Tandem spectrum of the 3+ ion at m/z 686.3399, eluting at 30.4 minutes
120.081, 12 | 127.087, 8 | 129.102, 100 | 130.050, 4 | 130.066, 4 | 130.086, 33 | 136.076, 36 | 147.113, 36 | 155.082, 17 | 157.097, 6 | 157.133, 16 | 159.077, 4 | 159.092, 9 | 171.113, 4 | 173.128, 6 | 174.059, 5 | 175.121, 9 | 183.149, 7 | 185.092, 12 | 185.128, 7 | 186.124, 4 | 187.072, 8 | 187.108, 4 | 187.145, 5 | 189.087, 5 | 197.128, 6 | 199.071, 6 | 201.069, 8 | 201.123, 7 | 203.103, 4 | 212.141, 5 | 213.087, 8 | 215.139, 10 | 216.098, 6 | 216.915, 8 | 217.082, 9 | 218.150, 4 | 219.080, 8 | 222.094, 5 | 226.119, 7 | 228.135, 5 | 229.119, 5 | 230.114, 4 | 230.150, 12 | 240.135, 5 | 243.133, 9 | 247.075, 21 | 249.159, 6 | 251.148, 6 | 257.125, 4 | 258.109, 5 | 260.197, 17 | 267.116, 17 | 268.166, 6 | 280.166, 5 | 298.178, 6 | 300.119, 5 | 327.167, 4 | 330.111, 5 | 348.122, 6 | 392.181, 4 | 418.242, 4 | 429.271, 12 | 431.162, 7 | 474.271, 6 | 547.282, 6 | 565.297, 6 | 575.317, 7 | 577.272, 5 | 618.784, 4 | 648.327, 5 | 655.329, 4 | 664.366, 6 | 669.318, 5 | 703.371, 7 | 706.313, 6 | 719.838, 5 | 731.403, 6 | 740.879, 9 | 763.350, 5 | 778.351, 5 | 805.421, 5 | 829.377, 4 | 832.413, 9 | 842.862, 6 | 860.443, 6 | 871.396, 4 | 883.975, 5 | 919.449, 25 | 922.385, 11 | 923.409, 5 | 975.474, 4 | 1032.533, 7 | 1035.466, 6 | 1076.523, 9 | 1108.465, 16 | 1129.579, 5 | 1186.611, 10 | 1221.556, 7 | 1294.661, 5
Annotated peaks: 147.113 = y1 +K, 260.197 = y2 +I, 187.145 = y3(2+) +I, 1294.661 = y10, 740.879 = y11(2+) +W, 247.075 = b2 +MD, 348.122 = b3 +T, 577.272 = b5 +TK, 763.350 = b6 +W, 1108.465 = b9 +SEE, 778.351 = b12(2+) +RYQ, 842.862 = b13(2+) +E, 129.102 = y1-18, 130.086 = y1-17, 330.111 = b3-18, 431.162 = b4-18, 219.080 = a2, 136.076 = Imm-Y, 159.092 = Imm-W
Peptide: MDTTKWSEERYQEIIK [confident]
Chemical formula: C90H141N23O30S
Calculated mass: 2055.9935 Da
Mass error: +2.1 ppm
Intensity explained: 37%
Bond coverage: 9 of 15
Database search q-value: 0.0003
Order not fixed by the main ion series: M1-D2, T4-K5, S7-E9, R10-Q12

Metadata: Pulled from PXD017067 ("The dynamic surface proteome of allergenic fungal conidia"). Peptides were produced with trypsin as the protease. Spectra were acquired on Q Exactive.